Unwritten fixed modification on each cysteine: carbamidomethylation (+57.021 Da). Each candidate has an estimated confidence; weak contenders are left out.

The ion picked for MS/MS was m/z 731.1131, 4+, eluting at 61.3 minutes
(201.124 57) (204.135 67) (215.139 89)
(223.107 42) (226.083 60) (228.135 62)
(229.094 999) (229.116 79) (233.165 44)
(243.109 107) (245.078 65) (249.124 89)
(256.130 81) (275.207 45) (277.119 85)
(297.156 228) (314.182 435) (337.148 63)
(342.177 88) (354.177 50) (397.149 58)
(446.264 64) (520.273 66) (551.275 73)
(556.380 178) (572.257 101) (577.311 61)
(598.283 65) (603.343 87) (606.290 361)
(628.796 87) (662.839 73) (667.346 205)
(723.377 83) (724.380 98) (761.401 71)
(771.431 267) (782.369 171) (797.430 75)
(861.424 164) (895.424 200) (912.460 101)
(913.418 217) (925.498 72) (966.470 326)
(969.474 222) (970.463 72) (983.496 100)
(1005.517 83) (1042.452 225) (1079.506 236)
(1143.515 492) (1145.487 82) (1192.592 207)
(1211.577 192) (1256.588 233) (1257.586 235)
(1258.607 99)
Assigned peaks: y(2) +KK (275.21) | y(6) (667.35) | y(7) +D (782.37) | y(8) +M (913.42) | y(9) +E (1042.45) | y(10) +T (1143.52) | y(10)++ (572.26) | y(11) +L (1256.59) | y(11)++ (628.80) | y(16)++ (912.46) | b(3) +GGN (229.09) | b(4) +I (342.18) | y(4)-NH3 (446.26) | y(5)-NH3++ (297.16) | y(6)-CH4SO (603.34) | y(10)-CH4SO (1079.51) | y(11)-CH4SO (1192.59) | a(4) (314.18) | int GGGA (243.11) | y(11) isotope (1257.59)
Putative peptide: GGNIGDGGGAADRVINQILTEMDGM(+15.99)STKK
How sure: probable
Modified residues: oxidation on M25
Chemical formula: C118H201N37O45S2
Explained intensity: 53%
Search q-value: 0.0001
From protein: Transitional endoplasmic reticulum ATPase (Vcp, Q01853)
Organism: Mus musculus
Neutral mass: 2920.423 Da
Residues whose order the peaks leave open: G1-N3, G5-R13, V14-I18, G24-T27

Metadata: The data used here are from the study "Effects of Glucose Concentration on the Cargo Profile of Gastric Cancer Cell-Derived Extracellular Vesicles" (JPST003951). The origin of the sample is Mus musculus. Recorded for this sample: strain: GAN-KP gastric cancer cells; material: extracellular vesicles from conditioned medium. The proteins underwent trypsin digestion. Instrument of acquisition: Q Exactive.